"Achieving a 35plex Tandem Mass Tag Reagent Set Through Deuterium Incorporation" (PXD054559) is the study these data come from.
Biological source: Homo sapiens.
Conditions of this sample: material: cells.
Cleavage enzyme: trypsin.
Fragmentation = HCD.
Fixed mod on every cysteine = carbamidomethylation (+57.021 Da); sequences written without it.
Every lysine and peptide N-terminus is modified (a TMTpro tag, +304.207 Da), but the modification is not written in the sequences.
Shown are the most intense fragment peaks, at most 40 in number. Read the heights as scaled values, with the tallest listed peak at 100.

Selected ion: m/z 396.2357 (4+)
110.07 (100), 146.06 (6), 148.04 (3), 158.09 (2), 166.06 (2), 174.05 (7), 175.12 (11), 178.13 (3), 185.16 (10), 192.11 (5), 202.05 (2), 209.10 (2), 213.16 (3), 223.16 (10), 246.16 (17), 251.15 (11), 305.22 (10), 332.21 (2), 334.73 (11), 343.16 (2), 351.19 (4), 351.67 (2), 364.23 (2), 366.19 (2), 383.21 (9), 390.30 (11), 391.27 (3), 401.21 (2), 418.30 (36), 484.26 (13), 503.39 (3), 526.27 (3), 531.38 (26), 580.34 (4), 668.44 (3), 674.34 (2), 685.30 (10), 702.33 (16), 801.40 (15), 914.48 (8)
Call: LLHLVW(+31.99)THAR
Confidence in the match: strong, 90%
Close rivals: none found
Mods: dioxidation on W6
Theoretical neutral mass: 1580.9112 Da
Precursor error: +1.6 ppm
Intensity explained: 92%
Backbone bonds with an ion: 9 of 9
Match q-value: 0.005
Protein match: Ubiquitin carboxyl-terminal hydrolase 22 (USP22, Q9UPT9)
Location: 244-253
Species: Homo sapiens
Residues whose order the peaks leave open: none
Interpreted peaks:
m/z 110.07: immonium H
m/z 158.09: y1-NH3
m/z 175.12: y1
m/z 185.16: internal-LV-CO
m/z 192.11: y3^2
m/z 209.10: internal-HA
m/z 213.16: internal-LV
m/z 223.16: internal-LH-CO
m/z 246.16: y2
m/z 251.15: internal-LH
m/z 305.22: whole tag
m/z 334.73: b3^2
m/z 343.16: y5-NH3^2
m/z 351.19: y8^3
m/z 351.67: y5^2
m/z 364.23: internal-LHL
m/z 366.19: y3-NH3
m/z 383.21: y3
m/z 390.30: a1
m/z 391.27: b4^2
m/z 401.21: y6^2
m/z 418.30: b1
m/z 484.26: y4
m/z 503.39: a2
m/z 526.27: y8^2
m/z 531.38: b2
m/z 668.44: b3
m/z 685.30: y5-NH3
m/z 702.33: y5
m/z 801.40: y6
m/z 914.48: y7